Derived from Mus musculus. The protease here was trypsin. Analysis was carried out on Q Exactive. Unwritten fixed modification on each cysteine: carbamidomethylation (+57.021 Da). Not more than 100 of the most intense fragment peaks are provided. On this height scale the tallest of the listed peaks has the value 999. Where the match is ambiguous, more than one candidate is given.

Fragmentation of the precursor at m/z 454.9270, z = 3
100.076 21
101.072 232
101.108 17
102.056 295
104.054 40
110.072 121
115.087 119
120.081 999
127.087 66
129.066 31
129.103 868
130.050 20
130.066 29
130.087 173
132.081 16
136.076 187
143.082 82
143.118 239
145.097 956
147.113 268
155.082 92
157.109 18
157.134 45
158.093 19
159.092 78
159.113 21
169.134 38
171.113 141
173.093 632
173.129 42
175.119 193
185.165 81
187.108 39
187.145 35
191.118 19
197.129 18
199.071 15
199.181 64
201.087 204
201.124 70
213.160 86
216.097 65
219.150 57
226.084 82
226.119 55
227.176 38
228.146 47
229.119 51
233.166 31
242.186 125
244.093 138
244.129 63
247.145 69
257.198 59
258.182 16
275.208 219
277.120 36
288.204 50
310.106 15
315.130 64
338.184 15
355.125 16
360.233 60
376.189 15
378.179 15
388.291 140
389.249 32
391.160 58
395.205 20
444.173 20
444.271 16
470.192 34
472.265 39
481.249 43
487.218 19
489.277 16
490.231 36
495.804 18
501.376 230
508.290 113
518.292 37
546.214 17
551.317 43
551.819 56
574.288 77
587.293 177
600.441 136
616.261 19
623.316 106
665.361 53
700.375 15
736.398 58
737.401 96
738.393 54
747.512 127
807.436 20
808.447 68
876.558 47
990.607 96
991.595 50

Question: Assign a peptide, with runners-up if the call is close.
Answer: TAAENEFVLLKK (very high, 99%)

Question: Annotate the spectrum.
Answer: 101.108 = imm K, 102.056 = imm E, 115.087 = internal-AA-28, 120.081 = imm F, 129.103 = y1-18, 130.087 = y1-17, 143.082 = internal-AA, 145.097 = a2, 147.113 = y1, 155.082 = b2-18, 173.093 = b2, 185.165 = internal-VL-28, 199.181 = internal-LL-28, 201.087 = internal-AE, 213.160 = internal-VL, 216.097 = internal-EN-28, 219.150 = internal-FV-28, 226.084 = internal-EN-18, 226.119 = b3-18, 227.176 = internal-LL, 242.186 = internal-LK, 244.093 = internal-EN, 244.129 = b3, 247.145 = internal-FV, 257.198 = y2-18, 258.182 = y2-17, 275.208 = y2, 277.120 = internal-EF, 315.130 = internal-AEN, 376.189 = internal-EFV, 388.291 = y3, 391.160 = internal-NEF, 444.173 = internal-AENE, 470.192 = b5-17, 487.218 = b5, 490.231 = internal-NEFV, 495.804 = y8^2, 501.376 = y4, 551.317 = y9-18^2, 551.819 = y9-17^2, 600.441 = y5, 616.261 = b6, 747.512 = y6, 876.558 = y7, 990.607 = y8

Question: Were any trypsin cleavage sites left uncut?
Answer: The missed-cleavage count is 1, with no cut after K11.

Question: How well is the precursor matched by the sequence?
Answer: +2.7 ppm, based on a calculated m/z of 454.9258.

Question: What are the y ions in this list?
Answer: y1, y2, y3, y4, y5, y6, y7 and y8.